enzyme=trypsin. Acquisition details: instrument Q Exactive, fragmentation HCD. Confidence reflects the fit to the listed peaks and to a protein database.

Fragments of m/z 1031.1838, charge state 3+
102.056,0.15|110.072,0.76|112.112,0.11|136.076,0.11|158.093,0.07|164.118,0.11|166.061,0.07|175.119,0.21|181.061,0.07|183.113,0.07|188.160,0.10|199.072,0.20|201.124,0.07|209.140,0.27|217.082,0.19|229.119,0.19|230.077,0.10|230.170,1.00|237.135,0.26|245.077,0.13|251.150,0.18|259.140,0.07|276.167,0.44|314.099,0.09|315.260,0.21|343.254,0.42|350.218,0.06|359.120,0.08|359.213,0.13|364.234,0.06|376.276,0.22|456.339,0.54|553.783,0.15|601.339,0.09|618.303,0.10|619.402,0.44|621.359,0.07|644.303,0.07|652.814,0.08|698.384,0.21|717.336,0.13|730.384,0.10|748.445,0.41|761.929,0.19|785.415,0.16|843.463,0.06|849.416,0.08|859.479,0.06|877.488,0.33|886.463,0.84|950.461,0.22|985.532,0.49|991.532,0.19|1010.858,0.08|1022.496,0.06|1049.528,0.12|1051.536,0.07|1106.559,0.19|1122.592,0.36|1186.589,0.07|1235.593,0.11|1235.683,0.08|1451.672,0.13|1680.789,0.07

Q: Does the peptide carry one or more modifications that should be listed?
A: Yes, the peptide bears a TMT 6/10/11-plex tag on the N-terminus and oxidation on M20.

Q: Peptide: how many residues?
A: 24 residues long.

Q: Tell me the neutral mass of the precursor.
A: The value is 3090.530 Da, the product of (m/z − 1.00728) and 3.

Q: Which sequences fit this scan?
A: (tmt)-ILYEENDESEVEIIHVTSPM(ox)LETR
ID confidence: very strong, 99%
Also possible: none

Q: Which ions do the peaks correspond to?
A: {"y1": 175.12, "y2": 276.17, "y7": 849.42, "y8": 950.46, "y9": 1049.53, "y10": 1186.59, "b1": 343.25, "b2": 456.34, "b3": 619.40, "b4": 748.45, "b5": 877.49, "b6": 991.53, "b7": 1106.56, "b8": 1235.59, "b10": 1451.67, "y1-NH3": 158.09, "y2-NH3": 259.14, "y6-CH4SO": 698.38, "y7-CH4SO": 785.42, "y8-CH4SO": 886.46, "y9-CH4SO": 985.53, "y10-CH4SO": 1122.59, "y11-CH4SO": 1235.68, "b5-H2O": 859.48, "a1": 315.26, "internal-VT-H2O": 183.11, "internal-ES-H2O": 199.07, "internal-VT": 201.12, "internal-HV-CO": 209.14, "internal-ES": 217.08, "internal-EV": 229.12, "internal-ND": 230.08, "internal-HV": 237.14, "internal-DE": 245.08, "internal-IH": 251.15, "internal-IHV": 350.22, "internal-END": 359.12, "internal-IIH": 364.23, "immonium E": 102.06, "immonium H": 110.07, "immonium Y": 136.08, "intact tag": 230.17}

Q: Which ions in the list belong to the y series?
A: y1, y2, y7, y8, y9 and y10.

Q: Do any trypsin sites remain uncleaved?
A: None were missed.